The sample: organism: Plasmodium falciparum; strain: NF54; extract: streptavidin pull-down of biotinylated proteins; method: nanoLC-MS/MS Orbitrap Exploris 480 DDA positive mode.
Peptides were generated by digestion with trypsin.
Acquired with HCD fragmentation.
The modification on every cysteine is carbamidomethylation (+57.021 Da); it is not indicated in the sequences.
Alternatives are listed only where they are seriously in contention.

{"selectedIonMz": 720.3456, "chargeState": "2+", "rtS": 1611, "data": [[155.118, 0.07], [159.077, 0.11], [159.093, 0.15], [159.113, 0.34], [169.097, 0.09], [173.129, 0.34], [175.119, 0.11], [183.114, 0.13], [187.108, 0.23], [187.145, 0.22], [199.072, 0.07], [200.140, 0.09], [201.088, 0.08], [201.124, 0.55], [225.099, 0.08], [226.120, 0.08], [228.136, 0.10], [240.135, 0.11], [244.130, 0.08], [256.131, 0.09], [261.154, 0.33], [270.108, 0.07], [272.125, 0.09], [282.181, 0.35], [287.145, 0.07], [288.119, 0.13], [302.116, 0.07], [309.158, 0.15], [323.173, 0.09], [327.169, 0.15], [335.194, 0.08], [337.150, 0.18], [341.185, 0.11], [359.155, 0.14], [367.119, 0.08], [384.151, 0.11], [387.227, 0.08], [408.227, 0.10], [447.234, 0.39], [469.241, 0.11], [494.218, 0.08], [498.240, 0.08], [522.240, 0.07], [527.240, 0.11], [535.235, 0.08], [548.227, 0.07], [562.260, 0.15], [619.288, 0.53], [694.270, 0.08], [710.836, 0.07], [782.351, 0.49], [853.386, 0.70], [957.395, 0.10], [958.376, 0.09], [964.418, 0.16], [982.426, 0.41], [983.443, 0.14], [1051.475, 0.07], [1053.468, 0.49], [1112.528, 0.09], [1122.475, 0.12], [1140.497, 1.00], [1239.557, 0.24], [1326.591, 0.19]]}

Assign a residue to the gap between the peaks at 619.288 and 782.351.
The separation is 163.063, consistent with tyrosine (Y) at residue mass 163.063.

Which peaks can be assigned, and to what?
261.154,y2 +NK
447.234,y3 +W
562.260,y4 +D
619.288,y5 +G
782.351,y6 +Y
853.386,y7 +A
982.426,y8 +E
1053.468,y9 +A
527.240,y9²⁺
1140.497,y10 +S
1239.557,y11 +V
1326.591,y12 +S
201.124,b2 +LS
387.227,b4 +VS
244.130,y2-NH3
964.418,y8-H2O
1122.475,y10-H2O
183.114,b2-H2O
282.181,b3-H2O
173.129,a2
159.077,internal SA
159.113,internal SV-CO
169.097,internal SV-H2O
187.108,internal SV
201.088,internal AE
270.108,internal SAE-H2O
272.125,internal AEA
288.119,internal SAE
302.116,internal DW
359.155,internal SAEA
159.093,imm W

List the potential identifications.
  LSVSAEAYGDWNK, probability 99%

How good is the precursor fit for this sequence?
That is an error of +2.6 ppm, since the calculated m/z is 720.3437.

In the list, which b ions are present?
b2 and b4.

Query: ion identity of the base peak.
m/z: 1140.497 | Ion: y10 | Description: the last 10 residues (SAEAYGDWNK), charge 1+